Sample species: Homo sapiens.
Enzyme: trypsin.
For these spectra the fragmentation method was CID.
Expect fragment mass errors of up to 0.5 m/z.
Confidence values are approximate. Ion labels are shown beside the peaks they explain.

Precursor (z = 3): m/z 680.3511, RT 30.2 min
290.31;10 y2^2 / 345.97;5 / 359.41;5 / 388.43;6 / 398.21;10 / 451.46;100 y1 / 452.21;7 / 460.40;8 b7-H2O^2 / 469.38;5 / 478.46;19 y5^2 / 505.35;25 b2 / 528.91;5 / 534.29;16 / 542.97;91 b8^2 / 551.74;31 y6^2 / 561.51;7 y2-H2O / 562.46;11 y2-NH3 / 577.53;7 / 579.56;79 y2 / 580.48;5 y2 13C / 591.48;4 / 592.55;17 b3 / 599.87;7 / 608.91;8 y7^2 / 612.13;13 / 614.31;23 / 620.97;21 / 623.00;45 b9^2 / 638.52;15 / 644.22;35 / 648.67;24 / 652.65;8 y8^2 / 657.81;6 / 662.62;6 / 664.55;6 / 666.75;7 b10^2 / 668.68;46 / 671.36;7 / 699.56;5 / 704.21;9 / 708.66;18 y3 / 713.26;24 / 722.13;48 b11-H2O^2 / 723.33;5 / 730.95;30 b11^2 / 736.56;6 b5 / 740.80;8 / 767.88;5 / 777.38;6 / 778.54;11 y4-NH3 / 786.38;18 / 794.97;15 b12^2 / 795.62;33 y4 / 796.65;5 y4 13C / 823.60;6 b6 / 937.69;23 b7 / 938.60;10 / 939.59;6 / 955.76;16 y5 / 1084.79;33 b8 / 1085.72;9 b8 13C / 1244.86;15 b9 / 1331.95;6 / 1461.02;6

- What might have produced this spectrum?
  1) (tmtpro)-SLSSGSNFC(cam)SEQK(tmtpro) (99%)

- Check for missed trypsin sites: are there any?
  Missed sites: 0.